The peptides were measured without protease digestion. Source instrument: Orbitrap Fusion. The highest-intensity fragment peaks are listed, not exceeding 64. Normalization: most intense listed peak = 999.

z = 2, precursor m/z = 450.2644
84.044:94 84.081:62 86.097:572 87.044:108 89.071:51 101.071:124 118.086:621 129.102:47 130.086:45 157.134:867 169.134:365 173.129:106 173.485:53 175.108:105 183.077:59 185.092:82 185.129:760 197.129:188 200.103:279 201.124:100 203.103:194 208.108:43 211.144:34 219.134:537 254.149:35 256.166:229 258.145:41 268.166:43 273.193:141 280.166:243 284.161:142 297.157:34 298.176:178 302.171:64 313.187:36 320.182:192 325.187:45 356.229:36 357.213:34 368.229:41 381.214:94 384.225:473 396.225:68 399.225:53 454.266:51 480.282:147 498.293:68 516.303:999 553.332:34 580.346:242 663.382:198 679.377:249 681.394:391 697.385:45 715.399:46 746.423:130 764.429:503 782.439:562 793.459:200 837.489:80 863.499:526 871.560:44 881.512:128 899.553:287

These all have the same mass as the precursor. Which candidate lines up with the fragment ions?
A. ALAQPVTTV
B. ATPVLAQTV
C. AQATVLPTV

Answer: A

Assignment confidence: high
Assignments: [(516.303, "y5"), (157.134, "a2"), (185.129, "b2"), (118.086, "y1"), (86.097, "imm(L/I)"), (782.439, "b8"), (219.134, "y2"), (764.429, "b8-H2O"), (384.225, "b4"), (681.394, "b7"), (169.134, "PV-CO internal"), (200.103, "AQ internal"), (280.166, "PVT-H2O internal"), (580.346, "b6"), (256.166, "b3"), (663.382, "b7-H2O"), (203.103, "TT internal"), (320.182, "y3"), (197.129, "PV internal"), (298.176, "PVT internal"), (101.071, "imm(Q)"), (175.108, "TT-CO internal"), (201.124, "y2-H2O"), (84.044, "imm(Q-NH3)"), (185.092, "TT-H2O internal"), (498.293, "y5-H2O"), (396.225, "AQPV internal"), (302.171, "y3-H2O"), (399.225, "PVTT internal"), (715.399, "y7"), (325.187, "QPV internal"), (697.385, "y7-H2O"), (313.187, "LAQ internal"), (356.229, "a4"), (297.157, "AQP internal")]